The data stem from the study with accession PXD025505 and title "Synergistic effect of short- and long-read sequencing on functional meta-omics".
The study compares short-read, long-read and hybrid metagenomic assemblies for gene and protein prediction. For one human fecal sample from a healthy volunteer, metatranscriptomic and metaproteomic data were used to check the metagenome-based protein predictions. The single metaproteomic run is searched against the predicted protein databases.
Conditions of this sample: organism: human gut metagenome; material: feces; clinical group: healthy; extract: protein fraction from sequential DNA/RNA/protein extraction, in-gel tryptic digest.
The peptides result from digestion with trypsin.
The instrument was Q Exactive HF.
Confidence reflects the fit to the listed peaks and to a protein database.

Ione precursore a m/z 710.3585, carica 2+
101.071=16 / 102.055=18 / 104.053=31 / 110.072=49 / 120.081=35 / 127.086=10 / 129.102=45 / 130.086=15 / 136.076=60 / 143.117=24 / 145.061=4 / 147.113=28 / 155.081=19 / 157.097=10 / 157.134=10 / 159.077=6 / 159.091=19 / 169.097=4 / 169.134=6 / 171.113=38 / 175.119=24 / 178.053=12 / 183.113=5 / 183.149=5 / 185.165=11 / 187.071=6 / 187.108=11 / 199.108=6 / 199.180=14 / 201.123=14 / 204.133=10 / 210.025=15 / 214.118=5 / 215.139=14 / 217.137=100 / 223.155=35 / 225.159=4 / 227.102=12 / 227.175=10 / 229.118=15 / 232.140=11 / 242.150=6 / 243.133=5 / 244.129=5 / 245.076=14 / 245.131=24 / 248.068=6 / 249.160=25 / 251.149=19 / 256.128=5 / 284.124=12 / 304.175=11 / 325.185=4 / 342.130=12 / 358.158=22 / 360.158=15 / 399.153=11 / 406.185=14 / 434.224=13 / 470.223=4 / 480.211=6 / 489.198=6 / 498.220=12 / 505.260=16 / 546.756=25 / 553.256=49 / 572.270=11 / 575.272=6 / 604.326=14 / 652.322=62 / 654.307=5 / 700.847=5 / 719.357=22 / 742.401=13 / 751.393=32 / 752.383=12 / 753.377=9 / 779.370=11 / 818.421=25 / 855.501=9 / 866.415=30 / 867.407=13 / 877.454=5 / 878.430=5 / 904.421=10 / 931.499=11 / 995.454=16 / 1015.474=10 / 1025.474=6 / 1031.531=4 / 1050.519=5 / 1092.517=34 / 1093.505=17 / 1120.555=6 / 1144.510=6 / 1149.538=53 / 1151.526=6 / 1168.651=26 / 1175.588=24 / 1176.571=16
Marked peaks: 147.113 y1 | 434.224 y4 | 505.260 y5 | 604.326 y6 | 719.357 y7 | 818.421 y8 | 931.499 y9 | 1175.588 y11 | 245.131 b2 | 360.158 b3 | 489.198 b4 | 129.102 y1-H2O | 130.086 y1-NH3 | 217.137 a2 | 358.158 int. IDE | 102.055 E immonium | 104.053 M immonium
Proposed sequence: MIDELVDVASAEK - near certain, 99%
Monoisotopic mass: 1418.6963 Da; Precursor error: +4.3 ppm; Backbone bonds with an ion: 9 of 12; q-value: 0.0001; Measured neutral mass: 1418.702 Da; Residues the ladder does not order: M1-I2, S10-E12